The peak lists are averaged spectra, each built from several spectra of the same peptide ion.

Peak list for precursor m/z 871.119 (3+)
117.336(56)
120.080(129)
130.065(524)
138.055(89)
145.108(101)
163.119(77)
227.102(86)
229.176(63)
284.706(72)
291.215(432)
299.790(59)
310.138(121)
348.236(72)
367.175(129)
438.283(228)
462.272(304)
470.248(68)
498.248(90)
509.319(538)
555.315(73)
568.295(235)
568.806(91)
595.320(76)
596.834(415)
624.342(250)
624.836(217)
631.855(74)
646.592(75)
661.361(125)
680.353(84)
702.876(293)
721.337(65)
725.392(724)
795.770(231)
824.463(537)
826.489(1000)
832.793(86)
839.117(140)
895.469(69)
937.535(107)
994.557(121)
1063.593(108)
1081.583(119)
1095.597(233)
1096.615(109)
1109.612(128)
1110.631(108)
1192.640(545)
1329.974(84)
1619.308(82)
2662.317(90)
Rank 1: [+144.1021]-IRLSPDPWT[+79.9663]PETGLVTDAFK[+144.1021]
P(correct): 55%
Not ruled out: [+144.1021]-VRLSPEPWT[+79.9663]PETGLVTDAFK[+144.1021] (40%)
More than one peptide fits the precursor and some of the fragments.
Annotation for the leading candidate:
117.336(56) = ?
120.080(129) = immonium F
130.065(524) = ?
138.055(89) = ?
145.108(101) = cleaved tag
163.119(77) = ?
227.102(86) = int PE
229.176(63) = ?
284.706(72) = ?
291.215(432) = y1
299.790(59) = ?
310.138(121) = int PDP
348.236(72) = ?
367.175(129) = ?
438.283(228) = y2
462.272(304) = b7 2+
470.248(68) = ?
498.248(90) = int PETGL
509.319(538) = y3
555.315(73) = b8 2+
568.295(235) = ?
568.806(91) = ?
595.320(76) = ?
596.834(415) = b9-H3PO4 2+
624.342(250) = y4
624.836(217) = ?
631.855(74) = ?
646.592(75) = ?
661.361(125) = y11 2+
680.353(84) = ?
702.876(293) = y12-H3PO4 2+
721.337(65) = ?
725.392(724) = y5
795.770(231) = ?
824.463(537) = y6
826.489(1000) = b6
832.793(86) = ?
839.117(140) = ?
895.469(69) = ?
937.535(107) = y7
994.557(121) = y8
1063.593(108) = ?
1081.583(119) = ?
1095.597(233) = y9
1096.615(109) = y9 13C
1109.612(128) = b8
1110.631(108) = b8 13C
1192.640(545) = b9-H3PO4
1329.974(84) = ?
1619.308(82) = ?
2662.317(90) = ?

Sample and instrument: Species of origin: Mus musculus. Fragmentation mode: HCD.